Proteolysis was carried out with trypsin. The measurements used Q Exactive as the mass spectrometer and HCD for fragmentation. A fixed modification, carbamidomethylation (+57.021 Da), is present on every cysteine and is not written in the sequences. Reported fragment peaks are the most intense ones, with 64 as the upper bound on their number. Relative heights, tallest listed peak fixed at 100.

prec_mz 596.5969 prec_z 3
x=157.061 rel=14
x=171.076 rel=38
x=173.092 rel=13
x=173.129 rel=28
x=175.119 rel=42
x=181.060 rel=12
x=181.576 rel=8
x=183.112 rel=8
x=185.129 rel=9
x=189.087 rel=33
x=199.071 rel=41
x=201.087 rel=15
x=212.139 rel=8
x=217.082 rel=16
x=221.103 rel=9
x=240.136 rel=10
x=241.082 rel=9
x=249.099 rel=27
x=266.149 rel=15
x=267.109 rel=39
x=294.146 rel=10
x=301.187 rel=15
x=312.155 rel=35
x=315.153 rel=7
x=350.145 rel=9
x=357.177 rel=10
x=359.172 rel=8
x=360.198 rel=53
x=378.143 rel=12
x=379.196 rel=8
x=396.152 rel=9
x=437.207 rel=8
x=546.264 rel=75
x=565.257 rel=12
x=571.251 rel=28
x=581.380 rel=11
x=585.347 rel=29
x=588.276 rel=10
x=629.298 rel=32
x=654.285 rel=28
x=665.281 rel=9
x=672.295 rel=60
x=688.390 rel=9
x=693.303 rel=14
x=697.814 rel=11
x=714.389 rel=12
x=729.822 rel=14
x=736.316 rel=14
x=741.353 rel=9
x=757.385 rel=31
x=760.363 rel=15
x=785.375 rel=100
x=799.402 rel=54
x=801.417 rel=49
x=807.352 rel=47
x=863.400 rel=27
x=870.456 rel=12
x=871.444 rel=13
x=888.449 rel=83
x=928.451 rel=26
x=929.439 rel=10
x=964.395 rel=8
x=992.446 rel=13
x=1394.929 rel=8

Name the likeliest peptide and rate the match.
#1 ESLAEEHEGLM[Oxidation]GEGQR - 0.90

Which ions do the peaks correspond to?
y1 at 175.119; y3 at 360.198; y5 at 546.264; y6 at 693.303; y8 at 863.400; y9 at 992.446; y10++ at 565.257; y13++ at 729.822; b2 at 217.082; b15++ at 807.352; y6-CH4SO at 629.298; y8-CH4SO at 799.402; y9-CH4SO at 928.451; b2-H2O at 199.071; b3-H2O at 312.155; b9-H2O at 964.395; a2 at 189.087; int EEH-H2O at 378.143; int EEH at 396.152

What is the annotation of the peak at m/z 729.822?
Identity of m/z 729.822: y13++ - the last 13 residues (AEEHEGLMGEGQR), charge 2+.

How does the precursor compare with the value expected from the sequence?
By calculation the m/z is 596.6003, which means an error of -5.8 ppm.

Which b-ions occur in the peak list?
b2 and b15.